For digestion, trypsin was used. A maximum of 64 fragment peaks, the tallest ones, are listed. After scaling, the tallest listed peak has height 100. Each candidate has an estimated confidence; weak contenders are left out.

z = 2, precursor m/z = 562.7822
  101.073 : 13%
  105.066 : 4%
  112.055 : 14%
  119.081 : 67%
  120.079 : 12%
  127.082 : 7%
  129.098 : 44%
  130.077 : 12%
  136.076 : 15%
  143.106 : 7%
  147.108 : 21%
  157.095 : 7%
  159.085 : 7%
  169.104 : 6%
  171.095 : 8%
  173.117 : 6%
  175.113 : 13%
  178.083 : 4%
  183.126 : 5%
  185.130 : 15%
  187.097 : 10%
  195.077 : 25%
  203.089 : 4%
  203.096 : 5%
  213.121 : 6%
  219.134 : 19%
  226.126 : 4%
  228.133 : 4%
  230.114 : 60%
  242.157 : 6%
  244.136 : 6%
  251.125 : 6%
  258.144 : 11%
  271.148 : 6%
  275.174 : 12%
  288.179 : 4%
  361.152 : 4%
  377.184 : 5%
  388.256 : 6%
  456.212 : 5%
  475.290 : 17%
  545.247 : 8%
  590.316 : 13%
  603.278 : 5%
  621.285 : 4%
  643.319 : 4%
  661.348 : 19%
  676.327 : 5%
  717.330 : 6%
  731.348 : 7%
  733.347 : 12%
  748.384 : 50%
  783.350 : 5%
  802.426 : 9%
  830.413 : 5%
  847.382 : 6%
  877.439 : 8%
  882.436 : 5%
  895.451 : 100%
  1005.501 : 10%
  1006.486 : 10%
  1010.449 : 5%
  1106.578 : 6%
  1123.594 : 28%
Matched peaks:
ion	m/z
y2 +QK	275.174
y3 +L	388.256
y4 +S	475.290
y5 +D	590.316
y6 +A	661.348
y7 +S	748.384
y8 +F	895.451
b2 +TQ	230.114
b3 +F	377.184
y2-NH3	258.144
y7-NH3	731.348
y8-H2O	877.439
y9-H2O	1005.501
y9-NH3	1006.486
Imm-F	120.079
Putative peptide: TQFSADSLQK
Est. probability: 0.99
Competing matches: none close
Modified residues: none
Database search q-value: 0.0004
Residues the ladder does not order: T1-Q2, Q9-K10